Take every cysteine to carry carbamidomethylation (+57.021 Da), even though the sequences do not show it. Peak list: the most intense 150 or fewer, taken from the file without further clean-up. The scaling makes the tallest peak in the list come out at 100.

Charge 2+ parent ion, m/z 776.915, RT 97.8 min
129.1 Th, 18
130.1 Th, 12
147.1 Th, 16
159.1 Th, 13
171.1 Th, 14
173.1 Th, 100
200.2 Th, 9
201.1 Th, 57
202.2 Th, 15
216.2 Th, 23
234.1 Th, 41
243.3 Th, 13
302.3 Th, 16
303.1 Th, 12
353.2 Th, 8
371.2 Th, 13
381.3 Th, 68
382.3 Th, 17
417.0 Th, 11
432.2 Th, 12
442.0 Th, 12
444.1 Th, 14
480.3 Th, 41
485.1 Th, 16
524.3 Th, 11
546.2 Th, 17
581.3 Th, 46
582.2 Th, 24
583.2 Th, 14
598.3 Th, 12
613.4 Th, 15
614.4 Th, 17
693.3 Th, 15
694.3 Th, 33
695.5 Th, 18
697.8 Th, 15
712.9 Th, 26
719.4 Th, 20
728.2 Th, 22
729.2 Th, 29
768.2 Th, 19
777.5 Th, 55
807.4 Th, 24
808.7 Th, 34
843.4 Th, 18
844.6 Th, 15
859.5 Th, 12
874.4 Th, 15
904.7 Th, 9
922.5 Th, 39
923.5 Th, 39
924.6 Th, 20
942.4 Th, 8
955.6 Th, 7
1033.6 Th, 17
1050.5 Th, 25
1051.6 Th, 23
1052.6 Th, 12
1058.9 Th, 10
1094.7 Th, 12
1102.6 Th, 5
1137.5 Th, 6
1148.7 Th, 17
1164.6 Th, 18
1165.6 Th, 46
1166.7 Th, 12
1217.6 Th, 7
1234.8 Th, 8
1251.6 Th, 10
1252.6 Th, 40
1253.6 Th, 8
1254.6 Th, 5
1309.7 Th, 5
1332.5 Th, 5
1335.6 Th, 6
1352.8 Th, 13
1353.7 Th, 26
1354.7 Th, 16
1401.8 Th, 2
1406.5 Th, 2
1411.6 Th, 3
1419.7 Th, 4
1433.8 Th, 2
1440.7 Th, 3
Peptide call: SLTSNQDLLTVFSK (prob. 99%)
Monoisotopic mass: 1551.8144 Da
Explained intensity: 44%
Bonds covered: 12 of 13
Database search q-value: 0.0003
Protein match: Inactive all-trans-retinol 13,14-reductase (retsatl, B0S6C5)
Position in protein: 244-257
Organism: Danio rerio
Neutral mass: 1551.815 Da
Matched peaks:
129.1: y1-H2O
147.1: y1
173.1: a2
201.1: b2
216.2: y2-H2O
234.1: y2
302.3: b3
371.2: b4-H2O
381.3: y3
382.3: y3 iso1
480.3: y4
581.3: y5
694.3: y6
695.5: y6 iso1
728.2: b7-H2O
729.2: b7-NH3
807.4: y7
922.5: y8
955.6: b9-NH3
1050.5: y9
1164.6: y10
1251.6: y11
1335.6: y12-NH3
1352.8: y12
1406.5: b13

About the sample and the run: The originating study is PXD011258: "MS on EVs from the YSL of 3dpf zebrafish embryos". The analysed material came from Danio rerio. Embryos dissociated with collagenase I; exosomes isolated from supernatant by ultracentrifugation; GFP-trap enrichment; nanoLC C18 100 min gradient on Orbitrap Fusion, HCD with ion trap MS2. Recorded for this sample: material: extracellular vesicles. Digestion enzyme: trypsin. The measurements used LTQ Orbitrap as the mass spectrometer and HCD for fragmentation. MS2 resolution: low (0.5 m/z tolerance).